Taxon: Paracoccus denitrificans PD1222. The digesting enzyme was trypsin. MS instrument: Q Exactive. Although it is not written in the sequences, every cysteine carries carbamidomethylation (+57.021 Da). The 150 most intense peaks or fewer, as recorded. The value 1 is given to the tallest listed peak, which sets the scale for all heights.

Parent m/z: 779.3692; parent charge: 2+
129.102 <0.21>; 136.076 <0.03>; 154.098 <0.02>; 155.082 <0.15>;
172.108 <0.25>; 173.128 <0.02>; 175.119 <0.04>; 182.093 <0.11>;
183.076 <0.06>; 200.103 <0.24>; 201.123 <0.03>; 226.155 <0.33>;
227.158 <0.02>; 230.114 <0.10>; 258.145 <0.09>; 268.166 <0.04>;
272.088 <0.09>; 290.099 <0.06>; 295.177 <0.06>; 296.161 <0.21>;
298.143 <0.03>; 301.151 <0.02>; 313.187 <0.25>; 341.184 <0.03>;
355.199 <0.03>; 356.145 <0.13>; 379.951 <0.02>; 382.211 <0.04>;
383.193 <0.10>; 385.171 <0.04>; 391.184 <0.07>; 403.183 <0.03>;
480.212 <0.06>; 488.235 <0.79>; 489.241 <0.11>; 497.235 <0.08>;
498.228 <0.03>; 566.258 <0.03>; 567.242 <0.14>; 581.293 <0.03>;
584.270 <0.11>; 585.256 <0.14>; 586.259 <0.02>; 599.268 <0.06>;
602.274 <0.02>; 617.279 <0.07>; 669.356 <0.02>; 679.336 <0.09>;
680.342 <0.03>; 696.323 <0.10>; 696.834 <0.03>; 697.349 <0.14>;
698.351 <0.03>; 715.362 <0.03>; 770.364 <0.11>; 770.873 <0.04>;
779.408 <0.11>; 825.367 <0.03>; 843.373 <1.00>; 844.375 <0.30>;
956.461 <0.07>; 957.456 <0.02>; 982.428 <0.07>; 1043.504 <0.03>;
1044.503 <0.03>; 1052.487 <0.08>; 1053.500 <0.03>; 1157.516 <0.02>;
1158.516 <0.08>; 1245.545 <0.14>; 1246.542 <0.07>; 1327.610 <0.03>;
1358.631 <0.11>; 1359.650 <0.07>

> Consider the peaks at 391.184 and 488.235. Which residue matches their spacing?
Gap: 97.051 | Match: proline (P) | Residue mass: 97.053

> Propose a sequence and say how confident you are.
1) QALSDSIPEEPKDE (0.99)

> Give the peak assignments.
y7 at 843.373; y4 at 488.235; int PK at 226.155; y7+i at 844.375; b3 at 313.187; a2 at 172.108; b2 at 200.103; b3-NH3 at 296.161; b6-NH3 at 585.256; b7-H2O at 697.349; y11 at 1245.545; int PEE at 356.145; y4+i at 489.241; b6-H2O at 584.270; b2-H2O at 182.093; precursor-H2O²⁺ at 770.364; y12 at 1358.631; int PEEPKD at 696.323; b4-NH3 at 383.193; int SDS-H2O at 272.088; b10-H2O at 1052.487; b5-H2O at 497.235; y10 at 1158.516; y8 at 956.461; y3 at 391.184; y5 at 617.279; y11+i at 1246.542; y5-H2O at 599.268; b3-H2O at 295.177; int SDS at 290.099; b2-NH3 at 183.076; b4-H2O at 382.211; int PEEPK at 581.293; int LS at 201.123; b13-H2O²⁺ at 696.834; b7-H2O+i at 698.351; int LSDS at 403.183; b10-H2O+i at 1053.500; int PKD at 341.184; int EPK at 355.199; y7-H2O at 825.367; b7 at 715.362; b6-NH3+i at 586.259; b6 at 602.274; y8+i at 957.456; int LS-CO at 173.128; int PK+i at 227.158

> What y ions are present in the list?
y3, y4, y5, y7, y8, y10, y11 and y12.

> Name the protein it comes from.
N5-carboxyaminoimidazole ribonucleotide mutase (purE, A1B450), residues 152 to 165.